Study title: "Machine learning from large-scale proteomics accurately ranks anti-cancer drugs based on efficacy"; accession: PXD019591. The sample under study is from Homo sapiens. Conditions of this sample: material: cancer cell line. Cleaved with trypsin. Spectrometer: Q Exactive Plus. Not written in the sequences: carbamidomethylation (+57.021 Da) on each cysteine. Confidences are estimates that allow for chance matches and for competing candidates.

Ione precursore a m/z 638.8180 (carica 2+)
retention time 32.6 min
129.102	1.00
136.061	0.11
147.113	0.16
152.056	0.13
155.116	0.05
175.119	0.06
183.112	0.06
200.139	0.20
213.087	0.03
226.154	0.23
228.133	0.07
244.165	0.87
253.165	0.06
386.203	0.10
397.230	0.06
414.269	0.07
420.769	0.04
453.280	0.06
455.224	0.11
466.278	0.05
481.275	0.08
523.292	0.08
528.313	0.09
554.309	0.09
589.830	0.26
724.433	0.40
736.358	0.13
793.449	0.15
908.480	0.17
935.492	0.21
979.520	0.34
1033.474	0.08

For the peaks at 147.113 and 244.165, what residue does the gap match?
Taking the difference yields 97.052, in agreement with proline (P), residue mass 97.053.

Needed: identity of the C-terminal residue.
That is lysine (K).

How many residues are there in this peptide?
Its length is 12 residues.

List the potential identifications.
AKADS(ph)PVNGLPK
ID confidence: 99%

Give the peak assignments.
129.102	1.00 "y(1)-H2O"
136.061	0.11 "unassigned"
147.113	0.16 "y(1)"
152.056	0.13 "unassigned"
155.116	0.05 "unassigned"
175.119	0.06 "unassigned"
183.112	0.06 "b(2)-NH3"
200.139	0.20 "b(2)"
213.087	0.03 "unassigned"
226.154	0.23 "y(2)-H2O"
228.133	0.07 "unassigned"
244.165	0.87 "y(2)"
253.165	0.06 "b(3)-H2O"
386.203	0.10 "b(4)"
397.230	0.06 "y(8)-H3PO4++"
414.269	0.07 "y(4)"
420.769	0.04 "unassigned"
453.280	0.06 "unassigned"
455.224	0.11 "b(5)-H3PO4"
466.278	0.05 "unassigned"
481.275	0.08 "internal PVNGL"
523.292	0.08 "unassigned"
528.313	0.09 "y(5)"
554.309	0.09 "y(11)-H3PO4++"
589.830	0.26 "prec-H3PO4++"
724.433	0.40 "y(7)"
736.358	0.13 "unassigned"
793.449	0.15 "y(8)-H3PO4"
908.480	0.17 "y(9)-H3PO4"
935.492	0.21 "b(10)-H3PO4"
979.520	0.34 "y(10)-H3PO4"
1033.474	0.08 "b(10)"

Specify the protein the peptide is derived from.
Cyclin-L2 (CCNL2, Q96S94), residues 365 to 376.